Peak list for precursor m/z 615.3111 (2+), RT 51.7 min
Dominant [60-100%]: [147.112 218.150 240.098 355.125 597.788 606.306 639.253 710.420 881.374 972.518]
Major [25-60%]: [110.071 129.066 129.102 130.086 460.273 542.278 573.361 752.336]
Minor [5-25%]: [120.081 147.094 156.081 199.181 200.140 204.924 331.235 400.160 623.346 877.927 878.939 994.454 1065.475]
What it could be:
1. EQDFHLEIAK [very strong]
Modified residues: none
Chemical formula: C55H84N14O18
Mass error: -0.9 ppm
Bond coverage: 7 of 9
Source protein: Twinfilin-2 (TWF2, Q6IBS0)
Location: 284-293
Species: Homo sapiens
Observed mass: 1228.608 Da
Peak assignments: 110.071: immonium H | 120.081: immonium F | 129.102: y1-H2O | 130.086: y1-NH3 | 147.112: y1 | 200.140: y2-H2O | 218.150: y2 | 240.098: b2-H2O | 331.235: y3 | 355.125: b3-H2O | 400.160: internal DFH | 460.273: y4 | 542.278: y9-NH3 2+ | 573.361: y5 | 606.306: precursor-H2O 2+ | 639.253: b5-H2O | 710.420: y6 | 752.336: b6-H2O | 881.374: b7-H2O | 972.518: y8 | 994.454: b8-H2O

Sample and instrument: Biological source: Homo sapiens. Fragment ions were generated by HCD.